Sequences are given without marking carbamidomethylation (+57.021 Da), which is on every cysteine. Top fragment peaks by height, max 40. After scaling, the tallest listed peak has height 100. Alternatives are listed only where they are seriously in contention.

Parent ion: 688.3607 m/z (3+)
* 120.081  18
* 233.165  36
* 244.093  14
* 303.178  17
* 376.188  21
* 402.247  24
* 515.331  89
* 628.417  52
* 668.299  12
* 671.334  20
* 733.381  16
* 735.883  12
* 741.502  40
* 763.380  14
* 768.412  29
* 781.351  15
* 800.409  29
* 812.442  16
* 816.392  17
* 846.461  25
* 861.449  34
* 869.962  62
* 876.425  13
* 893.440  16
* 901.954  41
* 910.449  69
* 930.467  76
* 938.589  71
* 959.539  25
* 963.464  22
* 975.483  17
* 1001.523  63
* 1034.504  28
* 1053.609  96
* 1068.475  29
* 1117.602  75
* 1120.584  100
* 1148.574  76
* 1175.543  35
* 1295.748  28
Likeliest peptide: FIDAQENKDGGM(+15.99)LILVAGR
Match confidence: 99%
PTMs: oxidation on M12 | Chemical formula: C89H147N25O29S | Matched intensity: 46% | Bond coverage: 9 of 18 | Organism: Toxoplasma gondii | Observed mass: 2062.060 Da | Order taken from the database: F1-I2, A4-K8, D9-G11, A17-R19
What each peak is:
F immonium: 120.08
a2+: 233.17
y3+: 303.18
b3+: 376.19
y4+: 402.25
y5+: 515.33
y6+: 628.42
y14-H2O++: 735.88
y7+: 741.50
y15-NH3++: 800.41
y17-CH4SO++: 869.96
y17-NH3++: 893.44
y17++: 901.95
y11-CH4SO+: 1053.61
y11+: 1117.60
b11+: 1175.54
y13-CH4SO+: 1295.75

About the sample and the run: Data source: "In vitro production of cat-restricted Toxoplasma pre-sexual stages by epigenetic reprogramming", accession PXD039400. Organisms in this study: Homo sapiens and Toxoplasma gondii RH. Recorded for this sample: strain: RH AP2XII-1 mAID / AP2XI-2 mAID; material: infected human foreskin fibroblast cells; genotype: AP2XII-1 and AP2XI-2 conditional double knockdown (auxin-inducible degron); treatment: indole-3-acetic acid (AP2 depletion); time: 48 h; medium: DMEM with 10% fetal bovine serum. The proteins were cleaved with trypsin. The mass spectrometer was Q Exactive HF.